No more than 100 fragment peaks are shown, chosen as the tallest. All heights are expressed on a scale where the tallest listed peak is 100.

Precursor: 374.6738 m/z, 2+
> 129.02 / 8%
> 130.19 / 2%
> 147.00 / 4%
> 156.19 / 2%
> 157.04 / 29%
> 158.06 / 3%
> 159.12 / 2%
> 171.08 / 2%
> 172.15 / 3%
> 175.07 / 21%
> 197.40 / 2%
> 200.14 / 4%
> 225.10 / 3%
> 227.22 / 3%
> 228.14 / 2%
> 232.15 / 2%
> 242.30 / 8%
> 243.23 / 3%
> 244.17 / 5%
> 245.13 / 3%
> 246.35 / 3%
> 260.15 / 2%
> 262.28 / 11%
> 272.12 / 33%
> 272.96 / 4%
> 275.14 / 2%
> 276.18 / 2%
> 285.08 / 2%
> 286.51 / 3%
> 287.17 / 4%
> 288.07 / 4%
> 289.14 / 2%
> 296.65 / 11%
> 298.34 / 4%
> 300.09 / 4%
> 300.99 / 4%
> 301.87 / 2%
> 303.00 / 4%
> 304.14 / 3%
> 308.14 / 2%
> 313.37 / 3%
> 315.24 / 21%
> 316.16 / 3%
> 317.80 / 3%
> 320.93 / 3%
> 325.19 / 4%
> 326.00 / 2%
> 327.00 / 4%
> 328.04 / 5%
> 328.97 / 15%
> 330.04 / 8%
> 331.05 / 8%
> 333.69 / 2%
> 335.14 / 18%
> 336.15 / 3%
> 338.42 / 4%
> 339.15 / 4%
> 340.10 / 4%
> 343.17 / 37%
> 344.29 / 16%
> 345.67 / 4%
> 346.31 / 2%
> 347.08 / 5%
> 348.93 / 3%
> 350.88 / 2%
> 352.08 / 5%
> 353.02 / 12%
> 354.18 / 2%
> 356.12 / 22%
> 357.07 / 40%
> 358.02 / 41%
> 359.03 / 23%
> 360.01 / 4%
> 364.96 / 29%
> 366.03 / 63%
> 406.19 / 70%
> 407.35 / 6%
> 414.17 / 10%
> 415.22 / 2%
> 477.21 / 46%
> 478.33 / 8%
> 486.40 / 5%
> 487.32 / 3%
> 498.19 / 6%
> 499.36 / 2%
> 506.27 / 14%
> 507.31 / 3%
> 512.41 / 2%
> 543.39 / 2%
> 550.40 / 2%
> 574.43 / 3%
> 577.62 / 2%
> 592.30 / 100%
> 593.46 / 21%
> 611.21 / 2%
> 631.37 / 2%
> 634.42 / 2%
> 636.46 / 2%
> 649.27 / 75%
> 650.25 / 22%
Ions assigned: 157.04 = b2, 175.07 = y1, 244.17 = a3, 272.12 = b3, 296.65 = y5(2+), 335.14 = y2, 343.17 = b4, 366.03 = parent-18(2+), 406.19 = y3, 407.35 = y3 13C, 414.17 = b5, 415.22 = b5 13C, 477.21 = y4, 478.33 = y4 13C, 592.30 = y5, 593.46 = y5 13C, 649.27 = y6, 650.25 = y6 13C
Peptide candidates:
  VGDAAC(+57.02)R	near certain, 99%
Mods: carbamidomethylation on C6
Precursor mass error: -0.4 ppm
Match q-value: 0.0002
Protein: Lipoprotein (MXAN_6709, Q1CXP7)
Location: 233-239
Species: Myxococcus xanthus
Order not shown by the fragments: none

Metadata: The origin of the sample is Myxococcus xanthus DK 1622. For digestion, trypsin was used. Fragmentation was carried out by CID, with LTQ Orbitrap Velos as the instrument. Fragment tolerance: 0.5 m/z.